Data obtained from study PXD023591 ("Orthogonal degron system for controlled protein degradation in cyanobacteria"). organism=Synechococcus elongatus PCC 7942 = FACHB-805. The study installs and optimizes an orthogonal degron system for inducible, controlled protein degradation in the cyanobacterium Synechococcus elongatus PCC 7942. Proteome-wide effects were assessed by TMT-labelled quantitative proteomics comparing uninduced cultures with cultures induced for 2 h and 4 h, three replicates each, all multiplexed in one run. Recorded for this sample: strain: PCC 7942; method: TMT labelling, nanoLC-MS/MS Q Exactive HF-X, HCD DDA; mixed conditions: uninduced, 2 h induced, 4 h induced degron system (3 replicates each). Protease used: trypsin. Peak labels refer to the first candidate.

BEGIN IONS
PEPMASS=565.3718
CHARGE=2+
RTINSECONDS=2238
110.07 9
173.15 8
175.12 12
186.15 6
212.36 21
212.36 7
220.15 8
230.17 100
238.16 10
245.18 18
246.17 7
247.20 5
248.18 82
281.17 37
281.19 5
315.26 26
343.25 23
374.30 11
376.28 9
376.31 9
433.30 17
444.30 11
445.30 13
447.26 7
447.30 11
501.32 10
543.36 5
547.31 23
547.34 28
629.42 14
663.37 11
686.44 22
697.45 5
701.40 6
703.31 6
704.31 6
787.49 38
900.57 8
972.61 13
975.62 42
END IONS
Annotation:
mz,ion
376.28,y1
433.30,y2
629.42,y4
686.44,y5
787.49,y6
343.25,b1
444.30,b2
501.32,b3
697.45,b5
315.26,a1
230.17,whole tag
Leading candidate: [TMT6plex]-ITGPVGK[TMT6plex] - almost certain, 98%
Modifications: a TMT 6/10/11-plex tag on the N-terminus and a TMT 6/10/11-plex tag on K7
Elemental formula: C46[13C]8H94N10[15N]2O13
Calculated mass: 1128.7272 Da
Mass error: +1.6 ppm
Share of listed intensity explained: 39%
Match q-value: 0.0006
From protein: Ferredoxin--NADP reductase (Synpcc7942_0978, Q31PL1)
Location: 232-238
Organism: Synechococcus elongatus